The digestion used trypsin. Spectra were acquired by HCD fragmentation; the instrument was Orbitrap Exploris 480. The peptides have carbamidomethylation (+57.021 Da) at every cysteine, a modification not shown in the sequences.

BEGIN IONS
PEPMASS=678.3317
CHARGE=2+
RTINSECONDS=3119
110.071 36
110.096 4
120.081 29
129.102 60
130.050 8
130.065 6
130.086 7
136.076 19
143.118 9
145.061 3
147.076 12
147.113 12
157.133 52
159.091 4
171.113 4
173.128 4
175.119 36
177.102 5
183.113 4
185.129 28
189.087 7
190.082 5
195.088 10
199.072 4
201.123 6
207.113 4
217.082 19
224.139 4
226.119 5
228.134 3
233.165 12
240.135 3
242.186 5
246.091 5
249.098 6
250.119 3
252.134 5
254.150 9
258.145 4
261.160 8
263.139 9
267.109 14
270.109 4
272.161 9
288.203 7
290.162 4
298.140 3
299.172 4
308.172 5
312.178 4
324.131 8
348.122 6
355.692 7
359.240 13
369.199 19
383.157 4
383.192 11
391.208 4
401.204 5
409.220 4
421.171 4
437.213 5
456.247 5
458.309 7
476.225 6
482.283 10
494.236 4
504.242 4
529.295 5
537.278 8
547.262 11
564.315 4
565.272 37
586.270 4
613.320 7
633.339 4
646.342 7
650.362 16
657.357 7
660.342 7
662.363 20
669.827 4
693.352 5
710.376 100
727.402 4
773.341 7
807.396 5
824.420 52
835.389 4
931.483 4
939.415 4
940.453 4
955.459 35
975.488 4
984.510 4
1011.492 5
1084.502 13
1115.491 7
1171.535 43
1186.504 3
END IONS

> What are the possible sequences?
#1 ALSEMNPMLGHR (99%)

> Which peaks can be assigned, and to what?
y1 (175.119), y2 (312.178), y3 (369.199), y4 (482.283), y5 (613.320), y6 (710.376), y6++ (355.692), y7 (824.420), y8 (955.459), y9 (1084.502), y10 (1171.535), y10++ (586.270), b2 (185.129), b3 (272.161), b4 (401.204), y6-NH3 (693.352), y7-NH3 (807.396), b3-H2O (254.150), b4-H2O (383.192), a2 (157.133), int(LG-CO) (143.118), int(LG) (171.113), int(LS-CO) (173.128), int(LS-H2O) (183.113), int(SE-CO) (189.087), int(GH) (195.088), int(SE-H2O) (199.072), int(LS) (201.123), int(SE) (217.082), int(MN) (246.091), int(LGH) (308.172), int(SEM) (348.122), Imm-H (110.071)

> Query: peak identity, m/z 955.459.
m/z 955.459 is assigned as y8, that is, the last 8 residues (MNPMLGHR), charge 1+.

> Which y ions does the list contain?
y1, y2, y3, y4, y5, y6, y7, y8, y9 and y10.

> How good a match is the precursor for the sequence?
Since the calculated m/z is 678.3316, the error works out to +0.2 ppm.